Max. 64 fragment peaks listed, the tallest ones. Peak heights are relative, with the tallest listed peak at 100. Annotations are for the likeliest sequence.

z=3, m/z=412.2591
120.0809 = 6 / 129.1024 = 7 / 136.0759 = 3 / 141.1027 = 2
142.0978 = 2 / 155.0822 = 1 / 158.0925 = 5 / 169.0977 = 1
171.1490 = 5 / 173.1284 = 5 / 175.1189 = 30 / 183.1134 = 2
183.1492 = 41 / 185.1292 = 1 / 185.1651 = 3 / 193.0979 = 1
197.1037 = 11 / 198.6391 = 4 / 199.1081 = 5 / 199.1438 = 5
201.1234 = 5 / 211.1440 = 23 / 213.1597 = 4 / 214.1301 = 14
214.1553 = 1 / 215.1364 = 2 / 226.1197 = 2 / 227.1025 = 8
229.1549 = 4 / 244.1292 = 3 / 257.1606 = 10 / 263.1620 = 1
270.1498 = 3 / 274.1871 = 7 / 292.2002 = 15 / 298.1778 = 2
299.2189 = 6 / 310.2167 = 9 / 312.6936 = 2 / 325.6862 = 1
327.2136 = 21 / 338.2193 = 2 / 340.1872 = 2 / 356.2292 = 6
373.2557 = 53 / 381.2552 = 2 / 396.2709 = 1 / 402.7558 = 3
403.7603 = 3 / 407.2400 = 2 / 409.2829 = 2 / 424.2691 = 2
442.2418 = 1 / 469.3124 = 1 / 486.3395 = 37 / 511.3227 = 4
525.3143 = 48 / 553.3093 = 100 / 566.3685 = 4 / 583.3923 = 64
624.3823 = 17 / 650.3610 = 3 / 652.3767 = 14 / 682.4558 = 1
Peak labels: 158.0925 -> y1-NH3, 171.1490 -> internal VV-CO, 175.1189 -> y1, 183.1492 -> internal LP-CO, 185.1651 -> internal IV-CO, 197.1037 -> b2-NH3, 199.1081 -> internal PE-CO, 199.1438 -> internal VV, 211.1440 -> internal LP, 213.1597 -> internal IV, 214.1301 -> b2, 227.1025 -> internal PE, 257.1606 -> y2-NH3, 274.1871 -> y2, 292.2002 -> y5(2+), 299.2189 -> a3, 327.2136 -> b3, 340.1872 -> internal LPE, 356.2292 -> y3-NH3, 373.2557 -> y3, 396.2709 -> a4, 407.2400 -> b4-NH3, 409.2829 -> internal VPIV, 424.2691 -> b4, 469.3124 -> y4-NH3, 486.3395 -> y4, 511.3227 -> y9(2+), 525.3143 -> a5, 553.3093 -> b5, 566.3685 -> y5-NH3, 583.3923 -> y5, 624.3823 -> a6, 652.3767 -> b6, 682.4558 -> y6
Putative peptide: GRLPEVPIVVR
Confidence in the match: 0.99
Modifications: none
Monoisotopic mass: 1233.7557 Da
Precursor mass error: -0.2 ppm
Share of listed intensity explained: 87%
Cleavages seen: 9 of 10
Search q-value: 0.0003
Protein match: Large ribosomal subunit protein uL15 (AA0117_g11396, A0A177D6U9)
Location: 115-125
Order not shown by the fragments: G1-R2

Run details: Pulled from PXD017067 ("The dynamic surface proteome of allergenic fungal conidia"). Conditions of this sample: organism: Alternaria alternata; material: resting conidia. The protein sample was treated with trypsin for digestion. Source instrument: Q Exactive.